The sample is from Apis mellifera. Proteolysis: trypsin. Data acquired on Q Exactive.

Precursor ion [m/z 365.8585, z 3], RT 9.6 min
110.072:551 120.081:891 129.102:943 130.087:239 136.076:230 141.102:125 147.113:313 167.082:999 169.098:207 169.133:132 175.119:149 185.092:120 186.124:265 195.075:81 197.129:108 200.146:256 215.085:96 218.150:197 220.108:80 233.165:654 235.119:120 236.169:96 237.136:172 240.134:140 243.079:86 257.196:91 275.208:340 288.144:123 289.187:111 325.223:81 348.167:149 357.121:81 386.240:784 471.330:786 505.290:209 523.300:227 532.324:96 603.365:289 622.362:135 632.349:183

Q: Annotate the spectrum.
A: 147.113 [y1 +K] | 218.150 [y2 +A] | 289.187 [y3 +A] | 386.240 [y4 +P] | 523.300 [y5 +H] | 622.362 [y6 +V] | 129.102 [y1-18] | 130.087 [y1-17] | 243.079 [b2-18] | 357.121 [b3-18] | 240.134 [PAA internal] | 110.072 [Imm-H]

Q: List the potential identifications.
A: EMNVVHPAAK [99%]

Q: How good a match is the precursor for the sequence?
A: The m/z calculates to 365.8587, so the error is -0.5 ppm.

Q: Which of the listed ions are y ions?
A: y1, y2, y3, y4, y5 and y6.